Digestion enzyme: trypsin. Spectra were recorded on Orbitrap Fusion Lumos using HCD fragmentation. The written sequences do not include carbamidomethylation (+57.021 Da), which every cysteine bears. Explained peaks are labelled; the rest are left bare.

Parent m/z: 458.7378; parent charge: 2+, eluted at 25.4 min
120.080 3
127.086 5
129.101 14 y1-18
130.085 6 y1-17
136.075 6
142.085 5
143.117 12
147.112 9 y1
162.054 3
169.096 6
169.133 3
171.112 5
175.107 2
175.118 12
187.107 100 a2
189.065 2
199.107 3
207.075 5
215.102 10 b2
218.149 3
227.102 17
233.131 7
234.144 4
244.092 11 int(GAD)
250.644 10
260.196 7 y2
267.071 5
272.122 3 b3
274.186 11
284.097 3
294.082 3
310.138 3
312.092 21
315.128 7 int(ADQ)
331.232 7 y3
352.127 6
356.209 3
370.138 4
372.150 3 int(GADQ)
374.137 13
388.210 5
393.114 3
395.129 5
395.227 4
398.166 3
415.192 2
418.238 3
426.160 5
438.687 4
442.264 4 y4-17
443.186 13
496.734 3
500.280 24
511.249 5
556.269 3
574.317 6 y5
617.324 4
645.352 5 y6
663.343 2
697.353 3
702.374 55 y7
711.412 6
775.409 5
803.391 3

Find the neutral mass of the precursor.
Neutral mass: 915.461 Da; formula: (m/z − 1.00728) × 2.

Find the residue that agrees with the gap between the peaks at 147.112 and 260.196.
The residue matching the gap of 113.084 is leucine or isoleucine (L/I), residue mass 113.084.

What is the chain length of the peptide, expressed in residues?
Peptide length = 9 residues.

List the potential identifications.
DVGADQALK
Chance of being right: 98%
Other contenders: n/a

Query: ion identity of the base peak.
The peak at m/z 187.107 is the ion a2, which here means the first 2 residues (DV), charge 1+, minus CO.